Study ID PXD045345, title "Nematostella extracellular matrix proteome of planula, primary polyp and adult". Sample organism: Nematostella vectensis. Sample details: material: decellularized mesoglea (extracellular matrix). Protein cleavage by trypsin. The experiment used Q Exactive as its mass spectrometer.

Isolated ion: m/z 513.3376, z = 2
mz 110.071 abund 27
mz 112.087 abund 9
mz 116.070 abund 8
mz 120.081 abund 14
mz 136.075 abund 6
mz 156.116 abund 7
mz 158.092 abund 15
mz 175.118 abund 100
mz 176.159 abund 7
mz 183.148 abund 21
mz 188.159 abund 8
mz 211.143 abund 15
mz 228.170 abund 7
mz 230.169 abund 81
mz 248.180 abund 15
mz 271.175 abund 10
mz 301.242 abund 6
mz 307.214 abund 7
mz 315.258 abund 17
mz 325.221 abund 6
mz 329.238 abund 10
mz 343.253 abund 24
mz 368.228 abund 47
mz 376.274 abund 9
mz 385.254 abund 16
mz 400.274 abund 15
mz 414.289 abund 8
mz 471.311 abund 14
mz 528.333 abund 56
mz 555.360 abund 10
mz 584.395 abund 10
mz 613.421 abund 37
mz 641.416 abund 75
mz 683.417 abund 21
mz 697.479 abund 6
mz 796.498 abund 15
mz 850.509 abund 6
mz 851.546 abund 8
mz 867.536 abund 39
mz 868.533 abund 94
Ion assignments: 175.12 [y1+] | 230.17 [cleaved tag] | 641.42 [b4+] | 528.33 [b3+] | 368.23 [y3-NH3+] | 613.42 [a4+] | 343.25 [b1+] | 683.42 [y6+] | 183.15 [IP-CO internal] | 315.26 [a1+] | 385.25 [y3+] | 211.14 [IP internal] | 158.09 [y1-NH3+] | 471.31 [b2+] | 555.36 [y5+] | 271.18 [y2-NH3+] | 112.09 [immonium R-NH3] | 851.55 [b6+]
Top hit: [+229.1629]-LQGIPLR
Confidence: 95%
Alternatives: -
Chemical formula: C44[13C]4H85N12[15N]O11; Calculated monoisotopic mass: 1024.6596 Da; Error: +1.0 ppm; Backbone bonds with an ion: 5 of 6; Protein match: Conserved oligomeric Golgi complex subunit 7 (NEMVEDRAFT_v1g119484, A7SIE6); Species: Nematostella vectensis; Neutral mass: 1024.661 Da; Stretches of unproven order: P5-L6